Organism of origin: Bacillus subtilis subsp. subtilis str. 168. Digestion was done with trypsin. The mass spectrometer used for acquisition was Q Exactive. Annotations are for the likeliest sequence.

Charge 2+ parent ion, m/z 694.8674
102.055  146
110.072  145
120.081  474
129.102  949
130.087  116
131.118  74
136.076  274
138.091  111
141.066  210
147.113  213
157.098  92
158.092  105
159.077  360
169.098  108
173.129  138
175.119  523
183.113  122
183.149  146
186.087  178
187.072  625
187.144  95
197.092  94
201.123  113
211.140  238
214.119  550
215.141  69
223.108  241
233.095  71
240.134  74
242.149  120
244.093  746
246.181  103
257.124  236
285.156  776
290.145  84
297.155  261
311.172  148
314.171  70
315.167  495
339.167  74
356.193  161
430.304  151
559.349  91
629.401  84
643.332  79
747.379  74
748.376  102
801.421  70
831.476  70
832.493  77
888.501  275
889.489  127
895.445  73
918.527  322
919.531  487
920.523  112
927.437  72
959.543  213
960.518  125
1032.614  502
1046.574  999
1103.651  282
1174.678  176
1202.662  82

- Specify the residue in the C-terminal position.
  K = lysine.

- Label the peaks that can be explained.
  147.113 = y1, 246.181 = y2, 430.304 = y4, 559.349 = y5, 888.501 = y8, 959.543 = y9, 1046.574 = y10, 1202.662 = y12, 187.072 = b2, 244.093 = b3, 129.102 = y1-H2O, 130.087 = y1-NH3, 159.077 = a2, 314.171 = int(LEA), 315.167 = int(GVSA), 102.055 = imm(E)

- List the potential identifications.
  GEGVSASELEALVK (prob. 0.99)

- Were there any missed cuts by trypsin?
  None present.

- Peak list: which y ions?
  y1, y2, y4, y5, y8, y9, y10 and y12.

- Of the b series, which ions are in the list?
  b2 and b3.

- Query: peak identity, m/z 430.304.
  What appears at m/z 430.304 is y4, namely the last 4 residues (ALVK), charge 1+.